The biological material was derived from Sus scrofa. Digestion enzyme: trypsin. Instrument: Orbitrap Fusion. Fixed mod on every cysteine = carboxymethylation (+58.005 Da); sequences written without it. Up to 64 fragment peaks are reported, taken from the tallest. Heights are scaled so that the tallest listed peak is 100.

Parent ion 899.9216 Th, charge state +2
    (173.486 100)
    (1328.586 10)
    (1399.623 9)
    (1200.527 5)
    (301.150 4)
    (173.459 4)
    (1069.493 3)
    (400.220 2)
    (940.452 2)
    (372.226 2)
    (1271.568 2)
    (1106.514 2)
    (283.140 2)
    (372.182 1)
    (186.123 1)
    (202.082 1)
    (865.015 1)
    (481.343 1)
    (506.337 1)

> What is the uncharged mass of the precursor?
By the relation M = (m/z − 1.00728) × 2, M is 1797.829 Da.

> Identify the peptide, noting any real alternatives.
{"VSNVAGAMECSADLFVK": "99%"}

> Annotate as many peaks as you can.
{"283.140": "b3-18", "301.150": "b3", "372.226": "a4", "400.220": "b4", "506.337": "y4", "940.452": "y8", "1069.493": "y9", "1200.527": "y10", "1271.568": "y11", "1328.586": "y12", "1399.623": "y13"}

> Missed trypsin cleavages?
Zero missed sites.

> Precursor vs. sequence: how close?
Theoretical m/z = 899.9211, thus error = +0.5 ppm.